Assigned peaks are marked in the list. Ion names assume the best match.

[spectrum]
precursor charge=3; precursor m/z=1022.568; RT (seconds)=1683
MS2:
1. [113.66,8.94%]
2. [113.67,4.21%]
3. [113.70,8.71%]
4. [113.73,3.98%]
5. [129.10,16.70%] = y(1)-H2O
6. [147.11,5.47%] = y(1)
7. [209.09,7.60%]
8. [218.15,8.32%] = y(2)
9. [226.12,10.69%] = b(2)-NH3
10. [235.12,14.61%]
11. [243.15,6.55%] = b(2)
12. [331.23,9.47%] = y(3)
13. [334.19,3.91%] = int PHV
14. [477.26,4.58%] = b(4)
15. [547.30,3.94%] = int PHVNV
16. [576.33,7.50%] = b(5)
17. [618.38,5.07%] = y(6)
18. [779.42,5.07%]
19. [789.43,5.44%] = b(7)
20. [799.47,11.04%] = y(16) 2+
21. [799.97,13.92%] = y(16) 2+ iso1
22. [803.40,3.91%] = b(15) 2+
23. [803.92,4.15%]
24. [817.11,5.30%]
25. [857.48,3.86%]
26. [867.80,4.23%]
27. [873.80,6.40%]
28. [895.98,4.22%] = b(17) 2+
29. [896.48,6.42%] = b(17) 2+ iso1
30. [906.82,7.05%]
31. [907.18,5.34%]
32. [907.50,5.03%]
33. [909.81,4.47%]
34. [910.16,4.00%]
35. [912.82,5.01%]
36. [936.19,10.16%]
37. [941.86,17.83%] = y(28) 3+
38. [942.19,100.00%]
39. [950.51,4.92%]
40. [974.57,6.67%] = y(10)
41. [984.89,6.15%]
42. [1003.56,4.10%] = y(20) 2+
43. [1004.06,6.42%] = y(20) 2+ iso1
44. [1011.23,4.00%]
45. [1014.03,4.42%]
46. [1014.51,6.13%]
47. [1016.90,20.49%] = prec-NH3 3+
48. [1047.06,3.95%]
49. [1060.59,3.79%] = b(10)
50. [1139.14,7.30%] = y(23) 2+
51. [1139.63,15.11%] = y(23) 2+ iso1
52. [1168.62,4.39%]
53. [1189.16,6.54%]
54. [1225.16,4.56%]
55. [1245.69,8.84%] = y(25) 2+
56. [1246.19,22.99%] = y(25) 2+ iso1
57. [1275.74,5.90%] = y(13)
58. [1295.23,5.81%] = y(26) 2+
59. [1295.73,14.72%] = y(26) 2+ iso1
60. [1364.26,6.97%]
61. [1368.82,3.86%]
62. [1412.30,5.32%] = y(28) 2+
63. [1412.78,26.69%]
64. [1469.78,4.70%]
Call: NKPHVNVGTIGHVDHGKTSLTAAITSVLAK (90%)
Modified residues: none
Share of listed intensity explained: 47%
Bonds covered: 13 of 29
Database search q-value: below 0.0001
Protein: Elongation factor Tu (tuf, B2UQY9)
Protein's organism: Akkermansia muciniphila
Measured neutral mass: 3064.682 Da
Order not fixed by the main ion series: N1-K2, P3-H4, N6-V7, G8-I10, G11-D14, G16-K17, T18-L20, T21-I24, T25-V27

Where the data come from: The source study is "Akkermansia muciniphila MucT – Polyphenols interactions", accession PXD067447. organism=Akkermansia muciniphila ATCC BAA-835. Cleavage enzyme: trypsin. Setup: Orbitrap Exploris 480, HCD.